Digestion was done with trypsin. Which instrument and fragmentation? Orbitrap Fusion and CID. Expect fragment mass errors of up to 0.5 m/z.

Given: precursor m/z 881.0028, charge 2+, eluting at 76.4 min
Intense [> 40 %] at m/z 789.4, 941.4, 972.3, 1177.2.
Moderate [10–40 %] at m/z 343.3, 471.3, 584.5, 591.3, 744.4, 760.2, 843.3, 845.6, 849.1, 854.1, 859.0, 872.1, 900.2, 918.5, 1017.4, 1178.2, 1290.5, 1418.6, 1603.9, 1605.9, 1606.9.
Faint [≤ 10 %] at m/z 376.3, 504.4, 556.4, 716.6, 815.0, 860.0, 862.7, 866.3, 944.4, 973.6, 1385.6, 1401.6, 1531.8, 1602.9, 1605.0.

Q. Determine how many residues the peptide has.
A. Number of residues: 11.

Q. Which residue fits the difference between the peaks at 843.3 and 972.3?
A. It works out to 129.0, which fits glutamate (E) (residue mass 129.0).

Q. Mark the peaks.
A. 343.3 = b1; 376.3 = y1; 471.3 = b2; 504.4 = y2; 556.4 = a3; 584.5 = b3; 591.3 = y3; 744.4 = b4; 789.4 = y5; 843.3 = b5; 872.1 = p-H2O++; 918.5 = y6; 944.4 = a6; 972.3 = b6; 1017.4 = y7; 1177.2 = y8; 1178.2 = y8 isotope; 1290.5 = y9; 1385.6 = b10; 1401.6 = y10-NH3; 1418.6 = y10

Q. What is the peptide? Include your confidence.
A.
1) [+229.1629]-LQIC[+57.0215]VEPTSQK[+229.1629] (confidence 99%)

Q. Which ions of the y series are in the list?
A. y1, y2, y3, y5, y6, y7, y8, y9 and y10.

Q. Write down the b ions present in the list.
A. b1, b2, b3, b4, b5, b6 and b10.

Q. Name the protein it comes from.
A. Mucosa-associated lymphoid tissue lymphoma translocation protein 1 (MALT1, Q9UDY8), residues 227 to 237.

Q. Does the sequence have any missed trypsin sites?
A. No, none.